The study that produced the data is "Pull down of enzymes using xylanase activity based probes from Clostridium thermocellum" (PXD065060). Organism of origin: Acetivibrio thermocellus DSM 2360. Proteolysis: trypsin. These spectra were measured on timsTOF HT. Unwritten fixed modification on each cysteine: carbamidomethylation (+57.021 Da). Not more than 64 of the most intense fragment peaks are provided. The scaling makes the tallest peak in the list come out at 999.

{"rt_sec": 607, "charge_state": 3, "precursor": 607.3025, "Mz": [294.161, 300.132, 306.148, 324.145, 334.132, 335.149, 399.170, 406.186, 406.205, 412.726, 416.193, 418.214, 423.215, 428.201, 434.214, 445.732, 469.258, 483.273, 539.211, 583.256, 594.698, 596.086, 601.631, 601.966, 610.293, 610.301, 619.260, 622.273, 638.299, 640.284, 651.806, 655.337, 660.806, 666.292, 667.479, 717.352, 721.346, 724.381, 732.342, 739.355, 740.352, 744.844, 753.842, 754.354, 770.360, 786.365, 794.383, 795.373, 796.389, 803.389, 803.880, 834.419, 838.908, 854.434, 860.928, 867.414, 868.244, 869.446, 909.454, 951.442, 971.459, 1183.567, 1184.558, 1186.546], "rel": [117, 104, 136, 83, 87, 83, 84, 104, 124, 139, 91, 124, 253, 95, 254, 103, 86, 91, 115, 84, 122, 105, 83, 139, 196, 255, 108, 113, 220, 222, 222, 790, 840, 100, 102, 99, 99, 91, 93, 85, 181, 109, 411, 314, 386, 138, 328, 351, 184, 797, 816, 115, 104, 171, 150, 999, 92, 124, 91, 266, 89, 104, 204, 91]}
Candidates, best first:
1. TLVWHSQTPDWFFR (near certain)
Elemental formula: C88H118N22O21
Mass error: +0.8 ppm
Bond coverage: 9 of 13
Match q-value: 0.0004
From protein: Beta-xylanase (Cthe_1838, A3DGI0)
Position in protein: 290-303
Taxon: Acetivibrio thermocellus
Cleavage: one end was not made by the enzyme
Order taken from the database: T1-L2, Q7-T8, F12-R14
Labelled peaks: y6 (867.414) | y10++ (660.806) | y12++ (803.389) | y4 (655.337) | y11++ (753.842) | y5 (770.360) | y12-H2O++ (794.383) | y7-NH3 (951.442) | y6++ (434.214) | int. VWH (423.215) | y10-H2O++ (651.806) | y4-NH3 (638.299) | parent-NH3+++ 13C (601.966) | b7-NH3++ (418.214) | b7-H2O (834.419) | y11-H2O++ (744.844) | y9 (1183.567) | b6 (724.381) | y3 (469.258) | int. PDW (399.170) | int. WH (324.145) | parent-NH3+++ (601.631)